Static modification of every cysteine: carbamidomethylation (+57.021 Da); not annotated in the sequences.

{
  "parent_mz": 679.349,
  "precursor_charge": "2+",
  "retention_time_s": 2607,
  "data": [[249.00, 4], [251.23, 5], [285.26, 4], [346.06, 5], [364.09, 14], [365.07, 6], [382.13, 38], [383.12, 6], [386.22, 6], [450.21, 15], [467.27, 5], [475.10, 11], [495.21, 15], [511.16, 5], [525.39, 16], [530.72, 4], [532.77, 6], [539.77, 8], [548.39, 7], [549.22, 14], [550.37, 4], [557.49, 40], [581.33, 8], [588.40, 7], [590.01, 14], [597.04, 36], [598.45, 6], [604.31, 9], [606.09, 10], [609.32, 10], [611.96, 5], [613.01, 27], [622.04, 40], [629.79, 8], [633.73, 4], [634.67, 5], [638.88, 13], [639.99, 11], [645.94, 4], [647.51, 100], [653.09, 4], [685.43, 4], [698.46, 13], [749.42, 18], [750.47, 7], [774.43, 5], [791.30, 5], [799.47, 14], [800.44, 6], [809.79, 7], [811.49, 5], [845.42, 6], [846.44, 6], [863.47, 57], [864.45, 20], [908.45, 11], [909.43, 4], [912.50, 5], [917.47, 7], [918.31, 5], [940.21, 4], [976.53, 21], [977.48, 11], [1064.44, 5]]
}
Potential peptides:
- DEHINSLVRKM(+15.99): 99%
Mods: oxidation on M11 | Molecular formula: C56H96N18O19S | Monoisotopic mass: 1356.6820 Da | Intensity explained: 54% | Bond coverage: 9 of 10 | Source protein: Large ribosomal subunit protein uL30C (rpl701, O60143) | Protein positions: 240-250 | Order not fixed by the main ion series: S6-L7
Assignments: 450.21 y3, 549.22 y4, 749.42 y6, 863.47 y7, 976.53 y8, 557.49 y9^2, 622.04 y10^2, 382.13 b3, 495.21 b4, 609.32 b5, 908.45 b8, 1064.44 b9, 597.04 b10^2, 845.42 y7-H2O, 846.44 y7-NH3, 613.01 y10-H2O^2, 364.09 b3-H2O, 791.30 b7-H2O, 467.27 a4, 383.12 b3 iso1, 550.37 y4 iso1, 750.47 y6 iso1, 864.45 y7 iso1, 909.43 b8 iso1, 977.48 y8 iso1

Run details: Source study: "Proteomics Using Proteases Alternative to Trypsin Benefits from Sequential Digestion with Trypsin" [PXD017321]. The biological source of the sample is Schizosaccharomyces pombe OY26. The study compares proteases alternative to trypsin (elastase, AspN, GluC, chymotrypsin, proteinase K), alone or in sequential digestion with trypsin, for protein identification and sequence coverage in fission yeast whole cell lysates. The runs deposited here are replicate digests of one lysate with AspN or GluC. Conditions of this sample: strain: oy26; material: whole cell lysate; extract: in-gel digest with AspN. Proteolysis was carried out with Asp-N. Spectra were recorded on LTQ Orbitrap Elite using CID fragmentation. Fragment masses are of low resolution, good to about 0.5 m/z.